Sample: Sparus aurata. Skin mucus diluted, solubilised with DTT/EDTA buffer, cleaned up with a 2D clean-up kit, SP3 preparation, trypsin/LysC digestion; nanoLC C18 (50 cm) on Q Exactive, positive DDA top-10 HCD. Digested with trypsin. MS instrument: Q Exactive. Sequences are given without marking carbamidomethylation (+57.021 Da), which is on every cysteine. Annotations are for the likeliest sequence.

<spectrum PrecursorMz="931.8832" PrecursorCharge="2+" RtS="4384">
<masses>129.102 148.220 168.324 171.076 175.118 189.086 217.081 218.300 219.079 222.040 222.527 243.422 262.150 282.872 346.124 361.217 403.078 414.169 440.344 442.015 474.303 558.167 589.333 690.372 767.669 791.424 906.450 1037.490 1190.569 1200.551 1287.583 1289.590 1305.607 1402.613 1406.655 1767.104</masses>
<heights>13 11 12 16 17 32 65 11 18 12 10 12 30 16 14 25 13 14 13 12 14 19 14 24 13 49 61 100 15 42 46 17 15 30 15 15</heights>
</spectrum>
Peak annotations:
  175.118 y1 +R
  262.150 y2 +S
  361.217 y3 +V
  474.303 y4 +I
  690.372 y6 +SE
  791.424 y7 +T
  906.450 y8 +D
  1037.490 y9 +M
  1200.551 y10 +Y
  1287.583 y11 +S
  1402.613 y12 +D
  217.081 b2 +SE
  346.124 b3 +E
  558.167 b5-H2O
  189.086 a2
Candidate sequences:
#1 SEEDDSYMDTSEIVSR - firm
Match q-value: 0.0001; Protein match: Complement C3-like (LOC115582832, A0A671XQY0); Residues whose order the peaks leave open: S1-E2, S11-E12